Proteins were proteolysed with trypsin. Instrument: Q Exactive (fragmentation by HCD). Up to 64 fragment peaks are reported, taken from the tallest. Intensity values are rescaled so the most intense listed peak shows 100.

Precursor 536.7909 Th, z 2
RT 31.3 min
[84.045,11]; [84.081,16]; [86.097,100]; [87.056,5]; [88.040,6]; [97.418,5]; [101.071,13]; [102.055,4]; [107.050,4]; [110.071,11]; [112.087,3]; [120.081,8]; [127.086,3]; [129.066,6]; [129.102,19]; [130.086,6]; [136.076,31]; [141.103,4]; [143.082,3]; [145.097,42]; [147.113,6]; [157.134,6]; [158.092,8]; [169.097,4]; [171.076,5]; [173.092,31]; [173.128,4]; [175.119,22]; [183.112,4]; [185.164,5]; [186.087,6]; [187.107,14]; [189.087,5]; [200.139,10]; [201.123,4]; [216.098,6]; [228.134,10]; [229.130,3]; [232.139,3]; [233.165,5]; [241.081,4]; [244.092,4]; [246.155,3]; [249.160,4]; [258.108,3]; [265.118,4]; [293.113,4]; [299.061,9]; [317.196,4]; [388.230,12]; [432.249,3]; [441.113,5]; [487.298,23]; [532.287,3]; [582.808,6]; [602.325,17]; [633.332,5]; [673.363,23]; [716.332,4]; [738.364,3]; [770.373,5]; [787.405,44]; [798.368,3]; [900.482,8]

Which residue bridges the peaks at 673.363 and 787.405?
The gap comes to 114.042. The residue that fits is asparagine (N), residue mass 114.043.

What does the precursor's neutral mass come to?
Multiplying (m/z − 1.00728) by 2 gives a neutral mass of 1071.567 Da.

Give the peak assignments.
175.12: y1 | 246.16: y2 | 317.20: y3 | 388.23: y4 | 487.30: y5 | 602.33: y6 | 673.36: y7 | 787.41: y8 | 900.48: y9 | 173.09: b2 | 158.09: y1-NH3 | 229.13: y2-NH3 | 770.37: y8-NH3 | 145.10: a2 | 143.08: internal-AA | 186.09: internal-NA | 200.14: internal-IN-CO | 228.13: internal-IN | 86.10: L/I immonium | 87.06: N immonium | 88.04: D immonium | 112.09: R-NH3 immonium

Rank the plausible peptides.
#1 TAINADVAAAR - 99%